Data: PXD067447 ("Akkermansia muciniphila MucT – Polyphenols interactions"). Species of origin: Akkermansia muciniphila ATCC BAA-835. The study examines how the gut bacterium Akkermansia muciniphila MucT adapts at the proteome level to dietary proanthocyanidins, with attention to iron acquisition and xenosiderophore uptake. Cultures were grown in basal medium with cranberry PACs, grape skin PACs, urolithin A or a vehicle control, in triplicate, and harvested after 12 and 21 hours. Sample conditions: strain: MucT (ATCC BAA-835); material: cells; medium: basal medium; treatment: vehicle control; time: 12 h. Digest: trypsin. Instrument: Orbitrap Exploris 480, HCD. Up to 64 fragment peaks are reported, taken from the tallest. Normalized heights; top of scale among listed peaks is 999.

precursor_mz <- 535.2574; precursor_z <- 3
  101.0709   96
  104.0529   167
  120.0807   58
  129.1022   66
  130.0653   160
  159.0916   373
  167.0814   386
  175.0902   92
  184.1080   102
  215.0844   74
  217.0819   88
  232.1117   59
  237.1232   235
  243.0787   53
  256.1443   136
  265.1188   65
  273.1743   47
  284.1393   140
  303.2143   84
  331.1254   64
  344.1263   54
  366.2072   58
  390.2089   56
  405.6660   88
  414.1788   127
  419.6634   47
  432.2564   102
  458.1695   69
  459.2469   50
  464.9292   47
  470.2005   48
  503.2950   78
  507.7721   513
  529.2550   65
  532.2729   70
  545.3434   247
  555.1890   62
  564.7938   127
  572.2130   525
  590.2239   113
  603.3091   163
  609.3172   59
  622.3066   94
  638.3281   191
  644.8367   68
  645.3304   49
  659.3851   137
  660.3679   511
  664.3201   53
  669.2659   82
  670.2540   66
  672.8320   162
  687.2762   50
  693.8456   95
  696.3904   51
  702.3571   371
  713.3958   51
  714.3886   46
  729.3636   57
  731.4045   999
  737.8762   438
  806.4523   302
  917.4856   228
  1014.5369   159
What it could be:
  QMTDNPWADIERK 0.99
Theoretical neutral mass: 1602.7460 Da; Error: +2.7 ppm; Protein's organism: Akkermansia muciniphila
Ion assignments: 101.0709 -> a1, 104.0529 -> M immonium, 129.1022 -> y1-H2O, 159.0916 -> W immonium, 217.0819 -> internal TD, 232.1117 -> a2, 243.0787 -> b2-NH3, 256.1443 -> internal PW-CO, 273.1743 -> y4(2+), 284.1393 -> internal PW, 303.2143 -> y2, 331.1254 -> internal TDN, 344.1263 -> b3-NH3, 366.2072 -> y6(2+), 432.2564 -> y3, 458.1695 -> b4-H2O, 459.2469 -> y7(2+), 470.2005 -> internal PWAD, 507.7721 -> y8(2+), 529.2550 -> parent-H2O(3+), 545.3434 -> y4, 564.7938 -> y9(2+), 572.2130 -> b5-H2O, 590.2239 -> b5, 622.3066 -> y10(2+), 660.3679 -> y5, 664.3201 -> y11-NH3(2+), 669.2659 -> b6-H2O, 670.2540 -> b6-NH3, 672.8320 -> y11(2+), 687.2762 -> b6, 713.3958 -> y6-H2O, 731.4045 -> y6, 917.4856 -> y7, 1014.5369 -> y8